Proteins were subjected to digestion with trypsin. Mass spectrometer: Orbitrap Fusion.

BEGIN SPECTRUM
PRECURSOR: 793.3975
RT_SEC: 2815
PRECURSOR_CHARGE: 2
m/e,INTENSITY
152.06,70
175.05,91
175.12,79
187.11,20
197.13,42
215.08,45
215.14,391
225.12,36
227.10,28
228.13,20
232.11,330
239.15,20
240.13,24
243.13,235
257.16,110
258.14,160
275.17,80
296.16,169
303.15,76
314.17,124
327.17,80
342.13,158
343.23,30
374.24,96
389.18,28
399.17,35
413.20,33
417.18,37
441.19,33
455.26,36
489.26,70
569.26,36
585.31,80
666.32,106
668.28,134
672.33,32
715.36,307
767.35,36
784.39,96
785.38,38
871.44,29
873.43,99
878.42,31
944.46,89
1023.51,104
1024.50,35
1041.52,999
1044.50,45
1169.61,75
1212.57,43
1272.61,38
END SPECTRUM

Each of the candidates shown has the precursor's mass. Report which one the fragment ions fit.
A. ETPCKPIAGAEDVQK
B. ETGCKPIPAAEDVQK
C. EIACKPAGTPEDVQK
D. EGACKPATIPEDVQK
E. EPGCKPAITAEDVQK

C - EIACKPAGTPEDVQK. Compare the matched b and y ions: 4 for A, 4 for B, 13 for C, 6 for D and 5 for E.

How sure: 0.99
What each peak is:
- 1041.52: y10
- 215.14: a2
- 232.11: int(CK)
- 715.36: y6
- 243.13: b2
- 296.16: b3-H2O
- 258.14: y2-NH3
- 342.13: int(PED)
- 314.17: b3
- 257.16: y2-H2O
- 1023.51: y10-H2O
- 873.43: y8
- 374.24: y3
- 784.39: prec-H2O++
- 175.05: int(AC)
- 944.46: y9
- 275.17: y2
- 585.31: y11++
- 327.17: int(PAGT)
- 303.15: int(ACK)
- 1169.61: y11
- 489.26: y4
- 417.18: b4
- 225.12: b2-H2O
- 399.17: b4-H2O
- 1024.50: y10-NH3
- 441.19: int(PEDV)
- 672.33: y13++
- 227.10: int(PE)
- 389.18: a4
- 228.13: int(VQ)